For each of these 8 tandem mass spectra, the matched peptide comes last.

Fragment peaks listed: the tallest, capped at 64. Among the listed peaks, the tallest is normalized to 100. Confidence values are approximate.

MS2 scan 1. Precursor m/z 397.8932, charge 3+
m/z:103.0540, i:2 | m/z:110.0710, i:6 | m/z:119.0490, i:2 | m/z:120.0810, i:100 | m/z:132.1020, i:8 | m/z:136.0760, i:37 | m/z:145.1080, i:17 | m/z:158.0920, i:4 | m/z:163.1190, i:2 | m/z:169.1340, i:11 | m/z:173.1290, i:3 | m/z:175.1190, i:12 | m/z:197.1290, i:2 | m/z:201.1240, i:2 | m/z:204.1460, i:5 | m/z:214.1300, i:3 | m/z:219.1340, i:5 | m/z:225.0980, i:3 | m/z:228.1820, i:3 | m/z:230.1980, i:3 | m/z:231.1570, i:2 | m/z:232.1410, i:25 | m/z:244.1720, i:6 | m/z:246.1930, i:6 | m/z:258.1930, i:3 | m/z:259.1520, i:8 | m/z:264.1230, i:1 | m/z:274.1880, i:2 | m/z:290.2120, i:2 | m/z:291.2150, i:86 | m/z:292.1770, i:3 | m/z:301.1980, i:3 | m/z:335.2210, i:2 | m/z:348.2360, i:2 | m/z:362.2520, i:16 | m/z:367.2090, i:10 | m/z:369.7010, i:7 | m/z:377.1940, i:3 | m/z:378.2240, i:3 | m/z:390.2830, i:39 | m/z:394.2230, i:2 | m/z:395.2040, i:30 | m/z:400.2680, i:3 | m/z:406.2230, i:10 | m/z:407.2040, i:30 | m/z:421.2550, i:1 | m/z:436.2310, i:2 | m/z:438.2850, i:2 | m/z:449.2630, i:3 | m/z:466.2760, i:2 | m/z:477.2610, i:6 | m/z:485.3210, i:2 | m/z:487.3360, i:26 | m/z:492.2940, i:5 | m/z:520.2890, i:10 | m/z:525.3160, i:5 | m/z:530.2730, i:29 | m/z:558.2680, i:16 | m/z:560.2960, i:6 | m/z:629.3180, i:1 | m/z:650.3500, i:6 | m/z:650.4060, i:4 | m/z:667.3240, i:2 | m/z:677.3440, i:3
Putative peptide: (itraq4)-SYYFPVK(itraq4) [98%]
Backbone bonds with an ion: 6 of 6 | Order taken from the database: none
What each peak is: 291.22 is y1+ | 390.28 is y2+ | 487.34 is y3+ | 244.17 is y3++ | 232.14 is b1+ | 395.20 is b2+ | 558.27 is b3+ | 274.19 is y1-NH3+ | 377.19 is b2-H2O+ | 204.15 is a1+ | 367.21 is a2+ | 530.27 is a3+ | 169.13 is internal-PV-CO | 197.13 is internal-PV | 120.08 is imm. F | 136.08 is imm. Y | 145.11 is intact tag

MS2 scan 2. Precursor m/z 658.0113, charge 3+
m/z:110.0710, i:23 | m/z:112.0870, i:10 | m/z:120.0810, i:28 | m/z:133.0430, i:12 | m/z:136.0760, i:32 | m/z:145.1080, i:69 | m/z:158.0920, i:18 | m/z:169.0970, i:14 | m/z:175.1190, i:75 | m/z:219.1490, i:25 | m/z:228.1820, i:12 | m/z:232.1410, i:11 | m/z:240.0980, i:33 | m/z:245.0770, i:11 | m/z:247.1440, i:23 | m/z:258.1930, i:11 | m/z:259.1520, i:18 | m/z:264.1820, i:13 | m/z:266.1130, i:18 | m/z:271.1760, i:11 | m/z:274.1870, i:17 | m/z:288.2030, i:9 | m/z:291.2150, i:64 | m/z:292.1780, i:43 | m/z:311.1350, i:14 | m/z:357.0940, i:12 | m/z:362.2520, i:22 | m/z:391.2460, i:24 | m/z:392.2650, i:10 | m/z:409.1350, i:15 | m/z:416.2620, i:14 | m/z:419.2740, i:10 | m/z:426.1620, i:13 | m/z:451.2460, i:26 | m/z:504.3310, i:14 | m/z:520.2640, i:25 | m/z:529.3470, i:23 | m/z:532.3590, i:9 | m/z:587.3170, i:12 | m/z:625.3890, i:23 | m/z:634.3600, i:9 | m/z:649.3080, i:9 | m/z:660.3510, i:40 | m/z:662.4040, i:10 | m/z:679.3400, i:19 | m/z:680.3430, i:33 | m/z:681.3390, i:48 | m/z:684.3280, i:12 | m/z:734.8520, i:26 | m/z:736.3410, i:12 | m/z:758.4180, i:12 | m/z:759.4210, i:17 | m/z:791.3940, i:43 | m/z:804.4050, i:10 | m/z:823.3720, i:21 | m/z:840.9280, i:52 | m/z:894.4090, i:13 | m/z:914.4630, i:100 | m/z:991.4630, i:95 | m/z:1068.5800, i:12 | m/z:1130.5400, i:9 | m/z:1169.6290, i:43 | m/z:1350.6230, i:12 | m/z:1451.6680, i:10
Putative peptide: (itraq4)-FVLTGYRPASSGSGC(cam)LR [99%]
Backbone bonds with an ion: 12 of 16 | Order taken from the database: Y6-R7, G12-C15
What each peak is: 175.12 is y1+ | 288.20 is y2+ | 649.31 is y6+ | 736.34 is y7+ | 823.37 is y8+ | 894.41 is y9+ | 991.46 is y10+ | 684.33 is y13++ | 734.85 is y14++ | 791.39 is y15++ | 840.93 is y16++ | 292.18 is b1+ | 391.25 is b2+ | 504.33 is b3+ | 662.40 is b5+ | 158.09 is y1-NH3+ | 271.18 is y2-NH3+ | 1130.54 is y11-NH3+ | 1350.62 is y13-NH3+ | 1451.67 is y14-NH3+ | 264.18 is a1+ | 112.09 is imm. R-NH3 | 120.08 is imm. F | 133.04 is imm. C(cam) | 136.08 is imm. Y | 145.11 is intact tag

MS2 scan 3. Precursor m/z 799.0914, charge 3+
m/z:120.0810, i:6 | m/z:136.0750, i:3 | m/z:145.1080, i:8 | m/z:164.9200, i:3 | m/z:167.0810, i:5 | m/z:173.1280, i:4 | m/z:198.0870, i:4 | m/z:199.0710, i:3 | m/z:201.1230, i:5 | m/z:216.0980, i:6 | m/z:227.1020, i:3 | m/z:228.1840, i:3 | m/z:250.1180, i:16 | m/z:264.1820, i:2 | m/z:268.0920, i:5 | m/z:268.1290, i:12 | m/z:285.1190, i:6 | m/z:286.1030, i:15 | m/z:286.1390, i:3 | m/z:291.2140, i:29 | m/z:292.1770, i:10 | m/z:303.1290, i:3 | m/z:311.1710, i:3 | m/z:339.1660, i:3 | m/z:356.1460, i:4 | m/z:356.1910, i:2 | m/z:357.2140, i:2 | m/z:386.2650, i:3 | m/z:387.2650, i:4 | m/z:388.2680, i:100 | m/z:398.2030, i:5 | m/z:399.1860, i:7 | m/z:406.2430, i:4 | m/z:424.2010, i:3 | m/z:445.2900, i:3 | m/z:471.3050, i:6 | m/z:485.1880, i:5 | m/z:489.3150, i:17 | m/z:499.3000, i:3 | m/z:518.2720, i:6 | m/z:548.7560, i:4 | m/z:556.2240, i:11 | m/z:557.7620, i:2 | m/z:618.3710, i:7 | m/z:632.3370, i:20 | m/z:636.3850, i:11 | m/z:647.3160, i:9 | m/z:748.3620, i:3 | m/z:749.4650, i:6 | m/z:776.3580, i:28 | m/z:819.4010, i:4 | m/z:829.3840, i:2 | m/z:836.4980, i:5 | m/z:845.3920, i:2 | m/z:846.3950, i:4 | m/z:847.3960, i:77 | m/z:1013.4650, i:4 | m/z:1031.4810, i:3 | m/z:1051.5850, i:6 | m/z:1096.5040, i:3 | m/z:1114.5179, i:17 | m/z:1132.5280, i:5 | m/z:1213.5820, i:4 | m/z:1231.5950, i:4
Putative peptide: (itraq4)-FPEEEAPSTVLSQSLFTPK(itraq4) [99%]
Backbone bonds with an ion: 15 of 18 | Order taken from the database: P2-E3, P7-S8, S12-Q13
What each peak is: 291.21 is y1+ | 388.27 is y2+ | 489.32 is y3+ | 636.39 is y4+ | 749.47 is y5+ | 836.50 is y6+ | 1051.59 is y8+ | 292.18 is b1+ | 518.27 is b3+ | 647.32 is b4+ | 776.36 is b5+ | 847.40 is b6+ | 1031.48 is b8+ | 1132.53 is b9+ | 1231.60 is b10+ | 471.31 is y3-H2O+ | 618.37 is y4-H2O+ | 829.38 is b6-H2O+ | 1013.47 is b8-H2O+ | 1114.52 is b9-H2O+ | 1213.58 is b10-H2O+ | 264.18 is a1+ | 748.36 is a5+ | 819.40 is a6+ | 173.13 is internal-TV-CO | 198.09 is internal-SQ-H2O | 201.12 is internal-TV | 216.10 is internal-SQ | 227.10 is internal-PE | 268.13 is internal-PST-H2O | 285.12 is internal-SQS-H2O | 286.14 is internal-PST | 303.13 is internal-SQS | 356.15 is internal-PEE | 485.19 is internal-PEEE | 556.22 is internal-PEEEA | 120.08 is imm. F | 145.11 is intact tag

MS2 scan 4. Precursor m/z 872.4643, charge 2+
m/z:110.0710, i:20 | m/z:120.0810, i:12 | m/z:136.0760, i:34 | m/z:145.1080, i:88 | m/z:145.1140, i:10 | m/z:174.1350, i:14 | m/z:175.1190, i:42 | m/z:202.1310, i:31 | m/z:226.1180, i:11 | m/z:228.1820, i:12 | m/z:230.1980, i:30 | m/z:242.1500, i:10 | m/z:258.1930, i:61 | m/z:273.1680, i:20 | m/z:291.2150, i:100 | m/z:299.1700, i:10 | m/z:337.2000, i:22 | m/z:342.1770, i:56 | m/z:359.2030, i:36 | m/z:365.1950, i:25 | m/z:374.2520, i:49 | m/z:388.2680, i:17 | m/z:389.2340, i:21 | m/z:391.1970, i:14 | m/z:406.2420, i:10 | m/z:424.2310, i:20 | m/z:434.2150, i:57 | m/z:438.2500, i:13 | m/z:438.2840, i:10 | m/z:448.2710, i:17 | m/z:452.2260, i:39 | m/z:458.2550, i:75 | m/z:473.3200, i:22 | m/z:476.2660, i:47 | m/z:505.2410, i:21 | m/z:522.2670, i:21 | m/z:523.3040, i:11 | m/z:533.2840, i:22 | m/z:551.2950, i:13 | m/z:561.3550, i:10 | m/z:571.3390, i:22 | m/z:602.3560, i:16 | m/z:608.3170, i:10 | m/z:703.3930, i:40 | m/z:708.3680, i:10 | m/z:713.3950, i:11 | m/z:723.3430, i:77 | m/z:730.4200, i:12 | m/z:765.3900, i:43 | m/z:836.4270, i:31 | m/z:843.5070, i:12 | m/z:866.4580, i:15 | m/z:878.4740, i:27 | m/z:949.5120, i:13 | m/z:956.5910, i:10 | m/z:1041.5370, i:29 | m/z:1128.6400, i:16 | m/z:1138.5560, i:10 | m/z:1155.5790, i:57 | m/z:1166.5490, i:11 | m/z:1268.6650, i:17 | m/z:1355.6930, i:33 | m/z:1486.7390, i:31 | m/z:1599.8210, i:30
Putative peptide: (itraq4)-LMSINYLGSVYPSR [99%]
Backbone bonds with an ion: 11 of 13 | Order taken from the database: S9-V10, P12-S13
What each peak is: 175.12 is y1+ | 359.20 is y3+ | 522.27 is y4+ | 708.37 is y6+ | 765.39 is y7+ | 878.47 is y8+ | 1041.54 is y9+ | 1155.58 is y10+ | 1268.67 is y11+ | 1355.69 is y12+ | 1486.74 is y13+ | 258.19 is b1+ | 389.23 is b2+ | 476.27 is b3+ | 703.39 is b5+ | 866.46 is b6+ | 342.18 is y3-NH3+ | 505.24 is y4-NH3+ | 1138.56 is y10-NH3+ | 458.26 is b3-H2O+ | 571.34 is b4-H2O+ | 230.20 is a1+ | 448.27 is a3+ | 391.20 is internal-INY | 136.08 is imm. Y | 145.11 is intact tag

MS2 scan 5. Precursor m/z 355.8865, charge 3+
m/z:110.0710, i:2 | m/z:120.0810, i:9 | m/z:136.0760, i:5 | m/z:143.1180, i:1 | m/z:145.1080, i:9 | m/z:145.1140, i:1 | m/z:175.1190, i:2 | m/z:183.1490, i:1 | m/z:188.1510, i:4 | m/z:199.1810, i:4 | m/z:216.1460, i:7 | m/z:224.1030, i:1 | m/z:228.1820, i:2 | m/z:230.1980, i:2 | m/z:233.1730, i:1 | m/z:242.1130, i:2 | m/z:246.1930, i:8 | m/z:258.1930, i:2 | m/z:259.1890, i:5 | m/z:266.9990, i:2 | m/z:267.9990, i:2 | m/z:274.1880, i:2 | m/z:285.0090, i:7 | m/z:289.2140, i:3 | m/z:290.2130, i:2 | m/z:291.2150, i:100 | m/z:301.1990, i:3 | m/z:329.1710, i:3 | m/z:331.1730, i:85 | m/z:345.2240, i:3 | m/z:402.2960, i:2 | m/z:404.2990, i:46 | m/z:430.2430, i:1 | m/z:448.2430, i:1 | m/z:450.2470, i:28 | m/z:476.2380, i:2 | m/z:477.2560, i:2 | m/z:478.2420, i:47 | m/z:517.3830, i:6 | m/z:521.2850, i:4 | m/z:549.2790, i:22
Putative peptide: (itraq4)-ADFALIK(itraq4) [90%]
Backbone bonds with an ion: 6 of 6 | Order taken from the database: none
What each peak is: 291.22 is y1+ | 404.30 is y2+ | 517.38 is y3+ | 216.15 is b1+ | 331.17 is b2+ | 478.24 is b3+ | 549.28 is b4+ | 274.19 is y1-NH3+ | 188.15 is a1+ | 450.25 is a3+ | 521.29 is a4+ | 120.08 is imm. F | 145.11 is intact tag

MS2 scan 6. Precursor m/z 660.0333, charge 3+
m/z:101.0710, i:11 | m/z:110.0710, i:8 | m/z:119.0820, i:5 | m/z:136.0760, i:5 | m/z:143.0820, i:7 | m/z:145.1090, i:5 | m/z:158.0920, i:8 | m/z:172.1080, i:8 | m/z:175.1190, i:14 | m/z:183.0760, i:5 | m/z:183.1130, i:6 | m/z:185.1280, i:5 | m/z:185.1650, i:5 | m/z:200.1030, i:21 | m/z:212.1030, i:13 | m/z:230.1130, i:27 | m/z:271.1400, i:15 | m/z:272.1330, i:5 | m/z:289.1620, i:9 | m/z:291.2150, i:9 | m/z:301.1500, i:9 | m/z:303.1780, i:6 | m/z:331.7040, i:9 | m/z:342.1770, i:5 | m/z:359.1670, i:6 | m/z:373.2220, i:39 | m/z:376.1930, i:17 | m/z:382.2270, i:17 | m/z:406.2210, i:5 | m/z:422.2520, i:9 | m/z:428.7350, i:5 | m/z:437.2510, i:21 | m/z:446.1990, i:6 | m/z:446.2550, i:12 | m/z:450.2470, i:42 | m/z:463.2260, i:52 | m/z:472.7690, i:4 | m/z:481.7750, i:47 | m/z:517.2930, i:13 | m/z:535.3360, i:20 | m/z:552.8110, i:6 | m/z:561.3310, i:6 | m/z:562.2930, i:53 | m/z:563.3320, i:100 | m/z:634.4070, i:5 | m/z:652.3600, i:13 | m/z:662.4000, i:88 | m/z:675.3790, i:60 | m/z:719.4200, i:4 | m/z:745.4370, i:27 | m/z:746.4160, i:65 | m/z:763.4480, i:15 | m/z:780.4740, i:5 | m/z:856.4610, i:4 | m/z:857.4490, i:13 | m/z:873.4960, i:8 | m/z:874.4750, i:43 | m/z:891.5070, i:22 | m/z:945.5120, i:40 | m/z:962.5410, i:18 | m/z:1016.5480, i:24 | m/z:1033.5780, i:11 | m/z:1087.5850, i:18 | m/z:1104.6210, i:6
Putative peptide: (itraq4)-GTFLVTQAAAQALVSSGGR [99%]
Backbone bonds with an ion: 16 of 18 | Order taken from the database: G1-T2
What each peak is: 175.12 is y1+ | 289.16 is y3+ | 376.19 is y4+ | 463.23 is y5+ | 562.29 is y6+ | 675.38 is y7+ | 746.42 is y8+ | 874.48 is y9+ | 945.51 is y10+ | 1016.55 is y11+ | 1087.59 is y12+ | 303.18 is b2+ | 450.25 is b3+ | 563.33 is b4+ | 662.40 is b5+ | 763.45 is b6+ | 891.51 is b7+ | 962.54 is b8+ | 1033.58 is b9+ | 1104.62 is b10+ | 158.09 is y1-NH3+ | 272.13 is y3-NH3+ | 359.17 is y4-NH3+ | 446.20 is y5-NH3+ | 856.46 is y9-H2O+ | 857.45 is y9-NH3+ | 428.74 is y9-H2O++ | 745.44 is b6-H2O+ | 873.50 is b7-H2O+ | 422.25 is a3+ | 535.34 is a4+ | 634.41 is a5+ | 143.08 is internal-AA | 172.11 is internal-QA-CO | 185.13 is internal-AL | 200.10 is internal-QA | 212.10 is internal-TQ-H2O | 230.11 is internal-TQ | 271.14 is internal-QAA | 301.15 is internal-TQA | 342.18 is internal-QAAA | 101.07 is imm. Q | 145.11 is intact tag

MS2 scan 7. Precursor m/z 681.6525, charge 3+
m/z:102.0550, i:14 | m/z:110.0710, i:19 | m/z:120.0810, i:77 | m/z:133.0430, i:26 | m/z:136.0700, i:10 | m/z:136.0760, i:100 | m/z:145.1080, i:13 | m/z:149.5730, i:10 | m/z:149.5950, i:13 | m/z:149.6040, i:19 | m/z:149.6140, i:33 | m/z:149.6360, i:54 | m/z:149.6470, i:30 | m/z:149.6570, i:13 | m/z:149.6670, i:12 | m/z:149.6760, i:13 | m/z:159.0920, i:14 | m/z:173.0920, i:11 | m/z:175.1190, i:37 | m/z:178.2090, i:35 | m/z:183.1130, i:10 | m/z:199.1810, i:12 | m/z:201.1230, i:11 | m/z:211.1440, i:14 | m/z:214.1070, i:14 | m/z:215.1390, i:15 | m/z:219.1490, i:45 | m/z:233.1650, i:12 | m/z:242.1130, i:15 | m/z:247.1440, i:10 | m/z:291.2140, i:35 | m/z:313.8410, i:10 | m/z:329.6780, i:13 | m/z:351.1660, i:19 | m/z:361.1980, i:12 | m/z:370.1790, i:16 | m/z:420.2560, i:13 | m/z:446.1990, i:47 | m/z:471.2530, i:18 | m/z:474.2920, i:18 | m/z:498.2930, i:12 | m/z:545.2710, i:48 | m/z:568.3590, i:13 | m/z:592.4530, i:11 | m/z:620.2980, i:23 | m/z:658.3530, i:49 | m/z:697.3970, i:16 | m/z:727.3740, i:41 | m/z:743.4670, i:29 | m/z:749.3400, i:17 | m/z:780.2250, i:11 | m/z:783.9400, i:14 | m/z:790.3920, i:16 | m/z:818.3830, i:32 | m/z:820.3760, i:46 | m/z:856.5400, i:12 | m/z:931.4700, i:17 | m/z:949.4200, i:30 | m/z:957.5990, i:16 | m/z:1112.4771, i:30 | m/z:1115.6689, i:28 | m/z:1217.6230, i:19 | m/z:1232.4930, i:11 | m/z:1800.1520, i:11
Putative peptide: (itraq4)-EGDVLC(cam)IYEAEMQWR [99%]
Backbone bonds with an ion: 11 of 14 | Order taken from the database: E1-D3, M12-Q13
What each peak is: 175.12 is y1+ | 361.20 is y2+ | 620.30 is y4+ | 749.34 is y5+ | 820.38 is y6+ | 949.42 is y7+ | 1112.48 is y8+ | 446.20 is b3+ | 545.27 is b4+ | 658.35 is b5+ | 818.38 is b6+ | 931.47 is b7+ | 790.39 is a6+ | 102.06 is imm. E | 133.04 is imm. C(cam) | 136.08 is imm. Y | 159.09 is imm. W | 145.11 is intact tag

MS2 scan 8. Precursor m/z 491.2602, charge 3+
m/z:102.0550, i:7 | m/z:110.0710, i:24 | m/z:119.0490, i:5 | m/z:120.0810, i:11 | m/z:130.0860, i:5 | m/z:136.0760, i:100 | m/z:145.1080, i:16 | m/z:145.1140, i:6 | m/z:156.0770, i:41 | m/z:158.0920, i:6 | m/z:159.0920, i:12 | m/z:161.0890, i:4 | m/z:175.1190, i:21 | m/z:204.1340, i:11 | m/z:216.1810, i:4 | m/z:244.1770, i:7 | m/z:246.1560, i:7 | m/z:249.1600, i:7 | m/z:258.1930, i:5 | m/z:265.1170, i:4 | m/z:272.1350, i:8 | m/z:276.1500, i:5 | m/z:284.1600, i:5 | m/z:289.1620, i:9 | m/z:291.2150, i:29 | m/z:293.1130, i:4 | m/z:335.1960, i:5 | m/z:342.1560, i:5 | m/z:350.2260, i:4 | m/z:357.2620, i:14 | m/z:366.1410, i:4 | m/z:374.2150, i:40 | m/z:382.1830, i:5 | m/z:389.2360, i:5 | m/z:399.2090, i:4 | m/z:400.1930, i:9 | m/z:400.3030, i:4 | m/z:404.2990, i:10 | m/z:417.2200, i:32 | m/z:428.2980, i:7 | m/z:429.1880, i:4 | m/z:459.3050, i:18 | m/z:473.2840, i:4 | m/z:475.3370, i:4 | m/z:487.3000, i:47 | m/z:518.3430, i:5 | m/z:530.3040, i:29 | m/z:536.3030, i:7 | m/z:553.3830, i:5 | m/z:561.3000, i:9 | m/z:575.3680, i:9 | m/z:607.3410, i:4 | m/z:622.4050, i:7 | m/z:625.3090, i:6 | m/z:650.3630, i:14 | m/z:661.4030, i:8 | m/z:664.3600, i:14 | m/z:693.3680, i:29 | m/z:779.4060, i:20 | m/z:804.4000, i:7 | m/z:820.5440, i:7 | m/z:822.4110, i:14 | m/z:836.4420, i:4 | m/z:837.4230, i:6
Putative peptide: (itraq4)-TQLYEYLQNR [99%]
Backbone bonds with an ion: 9 of 9 | Order taken from the database: none
What each peak is: 175.12 is y1+ | 289.16 is y2+ | 417.22 is y3+ | 530.30 is y4+ | 693.37 is y5+ | 822.41 is y6+ | 246.16 is b1+ | 374.22 is b2+ | 487.30 is b3+ | 650.36 is b4+ | 779.41 is b5+ | 158.09 is y1-NH3+ | 272.14 is y2-NH3+ | 399.21 is y3-H2O+ | 400.19 is y3-NH3+ | 804.40 is y6-H2O+ | 459.31 is a3+ | 265.12 is internal-YE-CO | 293.11 is internal-YE | 102.06 is imm. E | 136.08 is imm. Y | 145.11 is intact tag

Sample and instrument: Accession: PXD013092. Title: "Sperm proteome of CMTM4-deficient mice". Taxonomy: Mus musculus. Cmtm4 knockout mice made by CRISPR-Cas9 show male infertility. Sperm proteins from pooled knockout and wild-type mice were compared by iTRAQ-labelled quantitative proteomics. Conditions of this sample: material: sperm; itraq mix: Cmtm4 knockout and wild type. Protease used: trypsin. Instrument: Q Exactive.